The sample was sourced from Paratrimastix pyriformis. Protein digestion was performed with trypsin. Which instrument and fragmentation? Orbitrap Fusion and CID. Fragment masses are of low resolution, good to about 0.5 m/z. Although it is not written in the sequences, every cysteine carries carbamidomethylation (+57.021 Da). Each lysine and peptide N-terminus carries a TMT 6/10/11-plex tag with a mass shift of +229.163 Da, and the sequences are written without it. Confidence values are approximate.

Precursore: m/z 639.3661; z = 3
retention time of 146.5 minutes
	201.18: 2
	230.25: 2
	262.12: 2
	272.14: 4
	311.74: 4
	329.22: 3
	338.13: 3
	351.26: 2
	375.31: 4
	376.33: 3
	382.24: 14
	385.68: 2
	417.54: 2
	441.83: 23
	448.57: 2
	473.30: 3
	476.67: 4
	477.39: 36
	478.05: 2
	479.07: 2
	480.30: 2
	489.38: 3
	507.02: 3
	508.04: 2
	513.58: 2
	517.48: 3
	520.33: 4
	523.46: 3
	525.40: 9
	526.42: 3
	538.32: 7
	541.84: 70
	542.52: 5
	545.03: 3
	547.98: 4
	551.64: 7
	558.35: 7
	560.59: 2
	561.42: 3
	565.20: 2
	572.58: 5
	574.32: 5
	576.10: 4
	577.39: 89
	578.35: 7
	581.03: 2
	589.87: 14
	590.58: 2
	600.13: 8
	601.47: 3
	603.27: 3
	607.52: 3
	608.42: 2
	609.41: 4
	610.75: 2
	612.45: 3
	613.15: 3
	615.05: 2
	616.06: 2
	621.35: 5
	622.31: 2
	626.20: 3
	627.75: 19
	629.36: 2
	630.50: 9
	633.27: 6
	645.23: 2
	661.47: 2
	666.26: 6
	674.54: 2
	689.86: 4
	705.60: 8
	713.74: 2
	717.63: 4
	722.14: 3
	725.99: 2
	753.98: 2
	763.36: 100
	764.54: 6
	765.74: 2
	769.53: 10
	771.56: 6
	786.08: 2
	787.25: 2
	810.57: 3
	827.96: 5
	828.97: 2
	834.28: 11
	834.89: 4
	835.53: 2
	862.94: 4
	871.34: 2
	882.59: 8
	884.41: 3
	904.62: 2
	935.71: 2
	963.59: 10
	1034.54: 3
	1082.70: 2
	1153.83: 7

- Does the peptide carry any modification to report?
  Modifications to report: none.

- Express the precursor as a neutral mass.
  First m/z − 1.00728, then × 3: 1915.076 Da.

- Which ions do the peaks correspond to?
  m/z 375.31: y3 +LSR
m/z 538.32: y4 +Y
m/z 609.41: y5 +A
m/z 666.26: y6 +G
m/z 763.36: y7 +P
m/z 382.24: y7++
m/z 834.28: y8 +A
m/z 963.59: y9 +E
m/z 1034.54: y10 +A
m/z 329.22: b1 +V
m/z 525.40: b3 +PV
m/z 769.53: b5 +PF
m/z 882.59: b6 +L
m/z 441.83: b6++
m/z 477.39: b7++ +A
m/z 1082.70: b8 +E
m/z 541.84: b8++
m/z 1153.83: b9 +A
m/z 577.39: b9++
m/z 520.33: y4-H2O
m/z 526.42: b3 isotope
m/z 764.54: y7 isotope

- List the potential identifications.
  VPVPFLAEAPGAYLSR, probability 99%

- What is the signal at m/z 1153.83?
  The peak at m/z 1153.83 comes from b9, that is, the first 9 residues (VPVPFLAEA), charge 1+.

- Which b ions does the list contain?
  b1, b3, b5, b6, b7, b8 and b9.

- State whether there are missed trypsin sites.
  There are none.

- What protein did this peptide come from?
  Nuclear pore complex protein Nup85 (PAPYR_4953, A0ABQ8UMD2), residues 196 to 211.